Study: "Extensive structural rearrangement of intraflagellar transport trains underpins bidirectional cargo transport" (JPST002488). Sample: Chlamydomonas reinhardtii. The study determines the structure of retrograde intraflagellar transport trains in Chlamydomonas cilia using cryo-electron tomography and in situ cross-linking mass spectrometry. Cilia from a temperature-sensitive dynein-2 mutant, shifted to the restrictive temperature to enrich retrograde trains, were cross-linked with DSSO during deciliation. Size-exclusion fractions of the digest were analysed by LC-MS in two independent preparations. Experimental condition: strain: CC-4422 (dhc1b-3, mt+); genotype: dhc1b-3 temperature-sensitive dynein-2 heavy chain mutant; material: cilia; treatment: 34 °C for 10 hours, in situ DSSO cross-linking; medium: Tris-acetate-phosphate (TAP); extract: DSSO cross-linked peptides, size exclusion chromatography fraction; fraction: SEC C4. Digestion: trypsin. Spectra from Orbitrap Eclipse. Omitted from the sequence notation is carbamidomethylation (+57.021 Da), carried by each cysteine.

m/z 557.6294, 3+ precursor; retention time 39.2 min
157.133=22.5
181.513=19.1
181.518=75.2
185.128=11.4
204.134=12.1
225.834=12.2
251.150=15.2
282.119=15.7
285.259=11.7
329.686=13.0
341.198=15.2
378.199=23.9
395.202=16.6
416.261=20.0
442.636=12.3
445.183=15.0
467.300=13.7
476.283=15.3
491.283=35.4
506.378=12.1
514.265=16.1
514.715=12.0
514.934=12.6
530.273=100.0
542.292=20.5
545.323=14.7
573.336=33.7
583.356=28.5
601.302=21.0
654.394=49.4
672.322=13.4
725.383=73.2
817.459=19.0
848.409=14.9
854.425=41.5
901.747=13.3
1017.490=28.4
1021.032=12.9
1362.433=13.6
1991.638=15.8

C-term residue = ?
K = lysine.

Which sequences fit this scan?
ALKAQAAYESFLSSGK
Est. probability: 0.99

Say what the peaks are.
204.134 is y2, 378.199 is y4, 491.283 is y5, 725.383 is y7, 854.425 is y8, 1017.490 is y9, 185.128 is b2, 583.356 is b6, 654.394 is b7, 817.459 is b8, 157.133 is a2

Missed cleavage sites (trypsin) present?
The enzyme failed to cut after K3, giving a count of 1.

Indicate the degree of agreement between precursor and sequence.
The m/z should be 557.6298 in theory, so the error is -0.7 ppm.

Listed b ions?
b2, b6, b7 and b8.